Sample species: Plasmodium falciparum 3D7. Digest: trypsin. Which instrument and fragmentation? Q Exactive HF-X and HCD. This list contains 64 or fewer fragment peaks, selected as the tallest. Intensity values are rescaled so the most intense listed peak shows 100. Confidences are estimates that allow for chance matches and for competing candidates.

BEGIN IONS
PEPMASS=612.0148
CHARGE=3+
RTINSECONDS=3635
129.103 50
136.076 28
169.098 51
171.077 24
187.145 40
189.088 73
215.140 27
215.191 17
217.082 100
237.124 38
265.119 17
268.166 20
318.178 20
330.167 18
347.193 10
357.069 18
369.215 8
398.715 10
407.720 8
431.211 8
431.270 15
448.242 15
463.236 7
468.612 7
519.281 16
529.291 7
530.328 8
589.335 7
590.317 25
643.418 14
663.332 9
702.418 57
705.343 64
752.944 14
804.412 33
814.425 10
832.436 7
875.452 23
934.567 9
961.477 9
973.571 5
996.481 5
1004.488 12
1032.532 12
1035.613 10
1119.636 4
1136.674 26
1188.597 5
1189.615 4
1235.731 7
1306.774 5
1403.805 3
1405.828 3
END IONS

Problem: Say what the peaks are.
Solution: y3 at 318.178, y4 at 431.270, y5 at 530.328, y6 at 643.418, y8 at 934.567, y9 at 1035.613, y10 at 1136.674, y11 at 1235.731, y12 at 1306.774, y13^2 at 702.418, y14^2 at 752.944, b2 at 217.082, b3 at 330.167, b4 at 431.211, b13 at 1403.805, y1-H2O at 129.103, y10-NH3 at 1119.636, a2 at 189.088, internal PA at 169.098, internal LT-CO at 187.145, internal LT at 215.140, internal TY-CO at 237.124, internal TY at 265.119, internal PAV at 268.166, internal TPAV at 369.215, imm. Y at 136.076

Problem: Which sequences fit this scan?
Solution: SELTPAVTTYKLVINGK
P(correct): 99%